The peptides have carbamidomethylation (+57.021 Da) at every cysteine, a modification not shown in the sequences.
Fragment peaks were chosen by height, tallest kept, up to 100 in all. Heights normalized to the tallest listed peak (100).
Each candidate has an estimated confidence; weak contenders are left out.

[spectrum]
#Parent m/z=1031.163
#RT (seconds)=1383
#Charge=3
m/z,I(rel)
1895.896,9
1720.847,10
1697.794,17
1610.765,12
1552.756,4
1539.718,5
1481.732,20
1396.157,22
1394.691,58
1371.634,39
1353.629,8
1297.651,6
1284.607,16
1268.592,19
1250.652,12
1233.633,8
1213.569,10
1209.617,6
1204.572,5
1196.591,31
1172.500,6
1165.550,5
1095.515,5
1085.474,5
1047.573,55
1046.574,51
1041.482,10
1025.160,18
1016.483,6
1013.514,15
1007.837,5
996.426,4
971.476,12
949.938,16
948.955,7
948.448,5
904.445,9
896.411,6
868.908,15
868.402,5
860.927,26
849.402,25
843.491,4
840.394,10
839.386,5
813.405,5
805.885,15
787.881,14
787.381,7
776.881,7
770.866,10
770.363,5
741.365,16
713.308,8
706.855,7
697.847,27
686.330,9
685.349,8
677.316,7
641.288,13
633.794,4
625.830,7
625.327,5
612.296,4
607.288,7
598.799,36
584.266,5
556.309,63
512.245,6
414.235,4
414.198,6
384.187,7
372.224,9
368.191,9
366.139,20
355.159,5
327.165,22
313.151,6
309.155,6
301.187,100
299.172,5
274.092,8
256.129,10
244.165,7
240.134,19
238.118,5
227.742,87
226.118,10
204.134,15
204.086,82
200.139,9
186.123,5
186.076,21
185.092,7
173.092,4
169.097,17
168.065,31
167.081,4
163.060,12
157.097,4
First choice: AKPAAQSEEETAASPAASPTPQSAQEPSAPGK
Estimated probability: 0.99
Other possibilities: none
Modifications: none
Formula: C129H207N37O51
Matched intensity: 61%
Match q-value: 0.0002
Observed mass: 3090.467 Da
Stretches of unproven order: A1-K2, P3-E10, T11-A12, P15-A16, P19-T20, P21-Q22, S23-A24, P27-S28, G31-K32
Interpreted peaks:
157.097 → internal-SP-CO
167.081 → internal-SP-H2O
169.097 → internal-PA
173.092 → internal-TA
185.092 → internal-SP
186.123 → y2-H2O
200.139 → b2
204.134 → y2
226.118 → internal-PQ
238.118 → internal-ASP-H2O
240.134 → internal-PAA
256.129 → internal-ASP
301.187 → y3
309.155 → internal-TPQ-H2O
313.151 → internal-PQS
327.165 → internal-TPQ
355.159 → internal-QEP
368.191 → internal-PAAQ
372.224 → y4
384.187 → internal-PQSA
414.198 → internal-TPQS
512.245 → b10-H2O++
556.309 → y6
584.266 → internal-PAAQSE
598.799 → y12++
607.288 → b12++
641.288 → internal-PQSAQE
677.316 → b14-H2O++
685.349 → y7
697.847 → y14++
741.365 → y15++
770.363 → b16++
770.866 → b16++ M+1
776.881 → y16++
805.885 → b17++
813.405 → y8
840.394 → b18-H2O++
849.402 → b18++
860.927 → y18++
904.445 → y19++
948.448 → b20++
948.955 → b20++ M+1
971.476 → y10
1025.160 → p-H2O+++
1041.482 → b10
1095.515 → b23-H2O++
1196.591 → y12
1213.569 → b12
1268.592 → b26++
1284.607 → b13
1353.629 → b14-H2O
1371.634 → b14
1394.691 → y14
1396.157 → b29++
1481.732 → y15
1539.718 → b16
1552.756 → y16
1610.765 → b17
1697.794 → b18
1720.847 → y18
1895.896 → b20

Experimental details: Protein cleavage by trypsin. Peptides were fragmented with HCD.